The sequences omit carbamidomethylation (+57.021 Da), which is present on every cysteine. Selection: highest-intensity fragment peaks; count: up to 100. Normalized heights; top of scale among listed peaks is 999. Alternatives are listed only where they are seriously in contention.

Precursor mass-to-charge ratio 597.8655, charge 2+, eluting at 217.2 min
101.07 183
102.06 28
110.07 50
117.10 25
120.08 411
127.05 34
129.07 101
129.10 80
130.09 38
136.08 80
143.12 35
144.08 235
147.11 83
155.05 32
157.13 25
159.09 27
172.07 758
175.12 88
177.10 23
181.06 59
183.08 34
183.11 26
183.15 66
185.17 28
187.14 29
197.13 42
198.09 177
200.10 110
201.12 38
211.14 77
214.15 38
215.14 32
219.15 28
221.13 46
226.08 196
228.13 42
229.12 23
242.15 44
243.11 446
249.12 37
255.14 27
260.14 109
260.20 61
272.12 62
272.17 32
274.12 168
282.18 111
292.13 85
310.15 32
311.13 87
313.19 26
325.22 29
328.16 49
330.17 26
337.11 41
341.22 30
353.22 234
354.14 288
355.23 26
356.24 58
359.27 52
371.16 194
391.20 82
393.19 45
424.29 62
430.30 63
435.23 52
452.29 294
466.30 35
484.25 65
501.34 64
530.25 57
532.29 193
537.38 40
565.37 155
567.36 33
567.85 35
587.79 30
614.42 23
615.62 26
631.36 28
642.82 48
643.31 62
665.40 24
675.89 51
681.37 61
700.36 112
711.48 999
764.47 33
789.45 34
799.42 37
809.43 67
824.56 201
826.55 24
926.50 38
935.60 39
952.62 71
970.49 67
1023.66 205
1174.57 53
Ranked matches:
1. (+43.01)-QAQIPLAAVIK - high
PTMs: carbamylation on the N-terminus | Chemical formula: C54H95N15O15 | Calculated mass: 1193.7132 Da | Precursor mass error: +2.7 ppm | Share of listed intensity explained: 59% | Taxon: Homo sapiens
Fragment matches:
- 101.07: imm. Q
- 129.10: y1-18
- 130.09: y1-17
- 144.08: a1
- 147.11: y1
- 172.07: b1
- 183.15: internal-IP-28
- 200.10: internal-AQ
- 211.14: internal-IP
- 214.15: internal-QI-28
- 226.08: b2-17
- 242.15: internal-QI
- 243.11: b2
- 260.20: y2
- 282.18: internal-PLA
- 313.19: internal-AQI
- 353.22: internal-PLAA
- 354.14: b3-17
- 355.23: internal-LAAV
- 356.24: y7^2+
- 359.27: y3
- 371.16: b3
- 430.30: y4
- 452.29: internal-QIPL
- 484.25: b4
- 501.34: y5
- 565.37: internal-PLAAVI
- 614.42: y6
- 711.48: y7
- 824.56: y8
- 952.62: y9
- 1023.66: y10

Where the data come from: Sample organism: Homo sapiens. Experimental condition: material: cell line; strain: KURAMOCHI. Protease for the digest: trypsin. The fragmentation method was HCD.